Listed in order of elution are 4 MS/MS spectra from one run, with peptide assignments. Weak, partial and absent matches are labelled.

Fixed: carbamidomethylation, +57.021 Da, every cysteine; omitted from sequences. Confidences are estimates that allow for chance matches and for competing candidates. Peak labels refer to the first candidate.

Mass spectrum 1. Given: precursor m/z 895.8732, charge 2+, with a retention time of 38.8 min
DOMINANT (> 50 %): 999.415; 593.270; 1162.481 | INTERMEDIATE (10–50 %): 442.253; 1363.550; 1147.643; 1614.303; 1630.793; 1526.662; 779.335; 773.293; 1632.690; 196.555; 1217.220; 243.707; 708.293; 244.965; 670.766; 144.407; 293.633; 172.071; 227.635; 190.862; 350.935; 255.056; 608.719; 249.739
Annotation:
mz,ion
172.07,b2
593.27,y5
708.29,y6
779.34,y7
999.42,y9
1162.48,y10
1363.55,y12
First choice: GNAGQSNYGYAN(+0.98)SAMER
Match confidence: probable, 90%
From protein: Fatty acid synthase (FASN, A0A671VFH0)
Residues: 2052-2068
Precursor neutral mass: 1789.732 Da

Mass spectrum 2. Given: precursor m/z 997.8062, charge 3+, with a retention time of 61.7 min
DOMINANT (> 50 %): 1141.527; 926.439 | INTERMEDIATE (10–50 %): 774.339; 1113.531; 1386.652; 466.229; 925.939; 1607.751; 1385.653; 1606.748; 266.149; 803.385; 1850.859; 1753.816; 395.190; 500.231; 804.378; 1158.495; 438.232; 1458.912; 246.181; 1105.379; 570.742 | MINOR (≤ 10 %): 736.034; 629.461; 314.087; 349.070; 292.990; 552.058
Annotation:
mz,ion
246.18,y2
266.15,int(APP)
395.19,int(PPAE)
466.23,int(PPAEA)
500.23,b8²⁺
774.34,b6
803.39,y8
925.94,y18²⁺
926.44,y18²⁺+i
1113.53,a10
1141.53,b10
1158.50,y11-NH3
1385.65,y13
1386.65,y13+i
1606.75,b15
1607.75,b15+i
1753.82,y17
1850.86,y18
First choice: FPEREDPQAAPPAEAPIQEN(+0.98)GEANGEVK
Match confidence: favoured, 75%
Other contenders: FPEREDPQAAPPAEAPIQENGEAN(+0.98)GEVK [outside chance, 10%]
Too few site-determining ions to place the modification firmly.
From protein: Vigilin (HDLBP, A0A671VJ82)
Residues: 913-940
Precursor neutral mass: 2990.397 Da

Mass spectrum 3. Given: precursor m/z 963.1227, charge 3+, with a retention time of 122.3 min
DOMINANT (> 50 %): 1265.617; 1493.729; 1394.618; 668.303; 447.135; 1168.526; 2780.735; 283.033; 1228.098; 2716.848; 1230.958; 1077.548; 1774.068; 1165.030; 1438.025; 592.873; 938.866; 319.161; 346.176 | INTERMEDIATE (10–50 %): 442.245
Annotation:
mz,ion
319.16,y3
447.14,int(DTDD)
668.30,y5
1168.53,y10
1265.62,b11
1394.62,y12
1493.73,b13
First choice: KLSYITLDTDDIDPEGNETVWYN(+0.98)GK
Match confidence: uncertain, 55%
Precursor neutral mass: 2886.346 Da

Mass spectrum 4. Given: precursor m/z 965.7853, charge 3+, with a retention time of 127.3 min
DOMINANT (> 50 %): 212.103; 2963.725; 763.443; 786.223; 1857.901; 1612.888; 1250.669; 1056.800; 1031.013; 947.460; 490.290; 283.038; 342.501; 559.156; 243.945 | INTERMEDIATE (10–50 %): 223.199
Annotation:
mz,ion
212.10,b2
763.44,y7
947.46,y17²⁺
1250.67,y11
First choice: PNFGAAWEEVGDENEKEETFALASVR
Match confidence: uncertain, 60%
Precursor neutral mass: 2894.334 Da

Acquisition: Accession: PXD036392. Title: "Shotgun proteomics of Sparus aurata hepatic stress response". The sample was prepared from Sparus aurata. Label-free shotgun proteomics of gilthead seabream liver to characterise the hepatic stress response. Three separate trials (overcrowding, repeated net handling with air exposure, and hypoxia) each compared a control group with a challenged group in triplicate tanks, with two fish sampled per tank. Conditions of this sample: material: liver; trial: overcrowding; time: 54 days. Protein digestion was performed with trypsin. The peptides were measured on Q Exactive.